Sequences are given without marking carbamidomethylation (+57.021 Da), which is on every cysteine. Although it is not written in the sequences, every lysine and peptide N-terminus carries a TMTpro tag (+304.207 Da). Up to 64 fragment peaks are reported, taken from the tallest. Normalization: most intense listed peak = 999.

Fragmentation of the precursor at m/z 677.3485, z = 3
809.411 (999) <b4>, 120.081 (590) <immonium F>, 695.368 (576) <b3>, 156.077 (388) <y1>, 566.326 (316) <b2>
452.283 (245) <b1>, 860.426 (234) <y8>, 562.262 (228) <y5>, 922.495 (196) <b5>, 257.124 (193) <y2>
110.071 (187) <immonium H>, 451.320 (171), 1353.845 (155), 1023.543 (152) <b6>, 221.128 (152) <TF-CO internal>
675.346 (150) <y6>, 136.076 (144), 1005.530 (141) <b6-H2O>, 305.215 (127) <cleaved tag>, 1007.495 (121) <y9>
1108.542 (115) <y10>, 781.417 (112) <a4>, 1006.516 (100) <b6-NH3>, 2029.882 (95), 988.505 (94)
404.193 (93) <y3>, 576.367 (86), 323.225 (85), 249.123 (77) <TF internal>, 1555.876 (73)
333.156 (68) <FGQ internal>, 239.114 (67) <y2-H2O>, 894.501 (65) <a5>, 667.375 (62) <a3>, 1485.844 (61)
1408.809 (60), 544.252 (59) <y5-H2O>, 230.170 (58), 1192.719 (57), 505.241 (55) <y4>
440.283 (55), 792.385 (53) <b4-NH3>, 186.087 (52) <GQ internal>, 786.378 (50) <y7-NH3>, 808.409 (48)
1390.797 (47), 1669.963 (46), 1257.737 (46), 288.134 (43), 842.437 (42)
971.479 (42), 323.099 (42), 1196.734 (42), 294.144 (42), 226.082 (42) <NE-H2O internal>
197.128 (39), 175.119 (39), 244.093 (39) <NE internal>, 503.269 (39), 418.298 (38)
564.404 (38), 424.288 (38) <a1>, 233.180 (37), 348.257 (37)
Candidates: {"FNENITFGQLGTFTH": "near certain"}
Error: +0.3 ppm; Explained intensity: 76%; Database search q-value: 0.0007; Protein match: SBF1/SBF2 domain-containing protein (6430548M08Rikl, A6IZL7); Position in protein: 350-364; Species: Rattus norvegicus; Neutral mass: 2029.024 Da; Peptide ends: one end was not made by the enzyme; Order taken from the database: G8-Q9

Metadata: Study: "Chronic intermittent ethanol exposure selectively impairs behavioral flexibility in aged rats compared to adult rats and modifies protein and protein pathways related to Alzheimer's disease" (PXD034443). Origin (species): Rattus norvegicus. Conditions of this sample: material: hippocampus; time: aged (70 weeks old at start); tmt mix: ethanol gavage and water gavage rats; fraction: 7. Proteolysis was carried out with trypsin. Measurements were performed with Q Exactive HF as the instrument.